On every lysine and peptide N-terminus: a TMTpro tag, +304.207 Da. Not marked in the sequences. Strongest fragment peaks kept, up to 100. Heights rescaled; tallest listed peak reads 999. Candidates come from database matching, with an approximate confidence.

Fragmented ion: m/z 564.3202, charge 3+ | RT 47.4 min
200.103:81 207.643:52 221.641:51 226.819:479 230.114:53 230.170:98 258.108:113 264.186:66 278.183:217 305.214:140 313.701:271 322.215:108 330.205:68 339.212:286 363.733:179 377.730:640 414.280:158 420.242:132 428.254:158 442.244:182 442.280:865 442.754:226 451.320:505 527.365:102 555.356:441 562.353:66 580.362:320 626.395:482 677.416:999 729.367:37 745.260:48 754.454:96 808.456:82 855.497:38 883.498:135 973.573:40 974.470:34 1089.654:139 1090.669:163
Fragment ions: 200.103 (internal-AQ) | 221.641 (b1++) | 230.114 (internal-QE-CO) | 258.108 (internal-QE) | 278.183 (b2++) | 305.214 (tag ion) | 313.701 (b3++) | 330.205 (y3-H2O++) | 339.212 (y3++) | 377.730 (b4++) | 414.280 (a1+) | 451.320 (y1+) | 527.365 (a2+) | 555.356 (b2+) | 562.353 (y2-H2O+) | 580.362 (y2+) | 626.395 (b3+) | 677.416 (y3+) | 754.454 (b4+) | 808.456 (y4+) | 855.497 (a5+) | 883.498 (b5+)
Shortlist:
  HIAQEMPEK (confidence 99%)
PTMs: only the fixed ones | Formula: C62[13C]14H125N15[15N]4O21S | Calculated monoisotopic mass: 1689.9369 Da | Explained intensity: 64% | Bond coverage: 8 of 8 | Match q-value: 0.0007 | Residues whose order the peaks leave open: none

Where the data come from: The peptides come from proteins digested with trypsin. Instrument | Orbitrap Fusion Lumos.